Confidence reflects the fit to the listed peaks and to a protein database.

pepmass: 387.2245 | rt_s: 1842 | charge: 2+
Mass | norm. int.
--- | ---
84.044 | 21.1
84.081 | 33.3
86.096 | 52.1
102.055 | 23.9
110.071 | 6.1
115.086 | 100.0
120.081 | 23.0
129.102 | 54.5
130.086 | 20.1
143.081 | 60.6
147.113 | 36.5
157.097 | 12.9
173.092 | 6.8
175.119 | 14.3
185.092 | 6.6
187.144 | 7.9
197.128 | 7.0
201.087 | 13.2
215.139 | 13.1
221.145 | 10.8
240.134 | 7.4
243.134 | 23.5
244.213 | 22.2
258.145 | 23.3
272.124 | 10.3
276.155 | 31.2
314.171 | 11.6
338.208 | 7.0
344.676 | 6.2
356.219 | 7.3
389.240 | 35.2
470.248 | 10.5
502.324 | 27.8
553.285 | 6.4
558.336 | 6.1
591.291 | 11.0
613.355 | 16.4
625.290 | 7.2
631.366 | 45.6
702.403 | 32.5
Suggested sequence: AAEILEK (strong, 95%)
Theoretical neutral mass: 772.4331 Da | Mass error: +1.8 ppm | Bonds covered: 6 of 6 | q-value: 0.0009 | Precursor neutral mass: 772.434 Da
Fragment matches:
y1	147.11
y2	276.16
y3	389.24
y4	502.32
y5	631.37
y6	702.40
b2	143.08
b3	272.12
y1-H2O	129.10
y1-NH3	130.09
y2-H2O	258.15
y5-H2O	613.36
a2	115.09
internal AE-CO	173.09
internal AE	201.09
internal EI-CO	215.14
internal EI	243.13
internal AEI	314.17
internal EIL-H2O	338.21
internal EIL	356.22
E-H2O immonium	84.04
K-NH3 immonium	84.08
L/I immonium	86.10
E immonium	102.06

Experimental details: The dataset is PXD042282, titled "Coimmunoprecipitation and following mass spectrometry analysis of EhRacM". The specimen is from Entamoeba histolytica HM-1:IMSS. Sample details: strain: HM-1:IMSS; material: trophozoites; genotype: empty vector (pEhEx-HA mock); treatment: DSP crosslinking; medium: BIS medium; extract: anti-HA co-immunoprecipitation eluate. The proteins had been digested by trypsin. Which instrument? Orbitrap Fusion Lumos.